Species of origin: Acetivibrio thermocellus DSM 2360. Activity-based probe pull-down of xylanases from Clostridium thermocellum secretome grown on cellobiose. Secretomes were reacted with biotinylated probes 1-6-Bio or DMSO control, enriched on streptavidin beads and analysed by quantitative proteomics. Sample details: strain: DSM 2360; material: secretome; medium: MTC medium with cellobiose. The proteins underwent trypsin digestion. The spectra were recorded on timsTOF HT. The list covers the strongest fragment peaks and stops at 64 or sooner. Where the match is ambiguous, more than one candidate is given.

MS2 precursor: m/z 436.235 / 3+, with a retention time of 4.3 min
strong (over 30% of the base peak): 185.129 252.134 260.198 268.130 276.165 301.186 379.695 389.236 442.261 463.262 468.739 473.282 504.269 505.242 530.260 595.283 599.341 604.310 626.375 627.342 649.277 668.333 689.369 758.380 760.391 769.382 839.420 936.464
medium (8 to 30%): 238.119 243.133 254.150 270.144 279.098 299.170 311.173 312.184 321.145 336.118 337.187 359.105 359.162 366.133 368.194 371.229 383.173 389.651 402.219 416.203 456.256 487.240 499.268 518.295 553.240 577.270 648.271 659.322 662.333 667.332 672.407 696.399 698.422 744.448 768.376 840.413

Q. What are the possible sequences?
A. LEKPATYDEIK
Est. probability: 0.99
Lower-ranked matches: -

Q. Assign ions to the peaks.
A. 243.133 b2; 252.134 internal PAT-H2O; 260.198 y2; 270.144 internal PAT; 371.229 b3; 389.236 y3; 402.219 b7++; 468.739 y8++; 487.240 y4-NH3; 504.269 y4; 667.332 y5; 768.376 y6; 839.420 y7; 936.464 y8

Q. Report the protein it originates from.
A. Glyceraldehyde-3-phosphate dehydrogenase (Cthe_0137, A3DBP9), residues 248 to 258.

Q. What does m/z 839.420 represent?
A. The signal at m/z 839.420 is annotated y7: the last 7 residues (ATYDEIK), charge 1+.